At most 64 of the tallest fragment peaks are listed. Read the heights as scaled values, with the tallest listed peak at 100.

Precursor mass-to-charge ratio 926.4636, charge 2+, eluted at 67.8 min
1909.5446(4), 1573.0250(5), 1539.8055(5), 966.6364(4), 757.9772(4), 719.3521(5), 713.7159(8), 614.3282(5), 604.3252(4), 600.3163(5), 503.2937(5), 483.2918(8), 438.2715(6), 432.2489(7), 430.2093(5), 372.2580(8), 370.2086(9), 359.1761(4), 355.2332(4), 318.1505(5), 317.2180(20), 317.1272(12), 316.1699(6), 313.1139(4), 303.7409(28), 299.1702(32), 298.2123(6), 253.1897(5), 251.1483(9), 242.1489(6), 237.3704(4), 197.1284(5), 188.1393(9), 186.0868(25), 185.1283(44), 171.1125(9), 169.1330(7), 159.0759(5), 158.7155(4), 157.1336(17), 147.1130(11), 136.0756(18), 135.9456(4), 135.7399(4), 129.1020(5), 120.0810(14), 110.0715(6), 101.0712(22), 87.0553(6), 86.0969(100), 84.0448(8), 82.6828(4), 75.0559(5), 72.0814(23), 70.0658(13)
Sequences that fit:
1. LALGQMVSGFEDTADGIK: 0.99
Molecular formula: C80H130N20O28S
Monoisotopic mass: 1850.9084 Da
Backbone bonds with an ion: 10 of 17
What each peak is: 147.11 is y1, 317.22 is y3, 432.25 is y4, 604.33 is y6, 719.35 is y7, 185.13 is b2, 298.21 is b3, 355.23 is b4, 483.29 is b5, 614.33 is b6, 129.10 is y1-H2O, 157.13 is a2, 171.11 is internal-LG, 186.09 is internal-GQ, 242.15 is internal-ALG, 299.17 is internal-LGQ, 317.13 is internal-GQM, 318.15 is internal-MVS, 359.18 is internal-QMV, 370.21 is internal-ALGQ, 430.21 is internal-LGQM, 72.08 is immonium V, 84.04 is immonium E-H2O, 86.10 is immonium L/I, 101.07 is immonium Q, 120.08 is immonium F

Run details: The sample comes from Fructobacillus tropaeoli. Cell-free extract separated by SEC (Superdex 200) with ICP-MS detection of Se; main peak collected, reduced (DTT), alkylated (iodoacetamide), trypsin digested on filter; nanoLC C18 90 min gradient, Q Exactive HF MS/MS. Conditions of this sample: strain: CRL 2034; material: cell-free extract; medium: MRSf; time: 24 h growth; extract: size-exclusion chromatography selenium peak fraction, trypsin digest. The proteins underwent trypsin digestion. The fragmentation method was HCD, and the measurements were made on Q Exactive HF.